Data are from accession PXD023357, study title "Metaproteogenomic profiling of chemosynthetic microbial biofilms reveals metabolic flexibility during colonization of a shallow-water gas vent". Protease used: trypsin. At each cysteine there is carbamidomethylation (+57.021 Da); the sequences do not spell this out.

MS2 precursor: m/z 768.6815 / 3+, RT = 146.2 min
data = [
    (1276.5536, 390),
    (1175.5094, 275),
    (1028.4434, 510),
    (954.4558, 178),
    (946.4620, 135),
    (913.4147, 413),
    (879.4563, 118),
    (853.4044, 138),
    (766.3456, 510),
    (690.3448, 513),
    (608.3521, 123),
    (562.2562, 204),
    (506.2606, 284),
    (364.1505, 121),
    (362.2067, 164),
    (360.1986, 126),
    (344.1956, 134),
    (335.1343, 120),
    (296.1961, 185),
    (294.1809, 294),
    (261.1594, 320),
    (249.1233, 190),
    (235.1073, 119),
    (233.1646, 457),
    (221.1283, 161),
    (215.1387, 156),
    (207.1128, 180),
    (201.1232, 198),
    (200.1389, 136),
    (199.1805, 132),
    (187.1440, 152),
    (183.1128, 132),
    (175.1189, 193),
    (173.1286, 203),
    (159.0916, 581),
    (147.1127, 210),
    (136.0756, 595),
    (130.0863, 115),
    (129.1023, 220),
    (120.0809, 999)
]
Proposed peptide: FSWYMEANSVITYPSPDFK with a sodium ion in place of a proton (+21.982 Da) (unlocalised)
Confidence: weak
Annotation: 147.1127 (y1 +K) | 294.1809 (y2 +F) | 506.2606 (y4 +PD) | 690.3448 (y6 +PS) | 853.4044 (y7 +Y) | 954.4558 (y8 +T) | 235.1073 (b2 +FS) | 129.1023 (y1-H2O) | 130.0863 (y1-NH3) | 207.1128 (a2) | 187.1440 (internal IT-CO) | 215.1387 (internal IT) | 120.0809 (imm F) | 136.0756 (imm Y) | 159.0916 (imm W)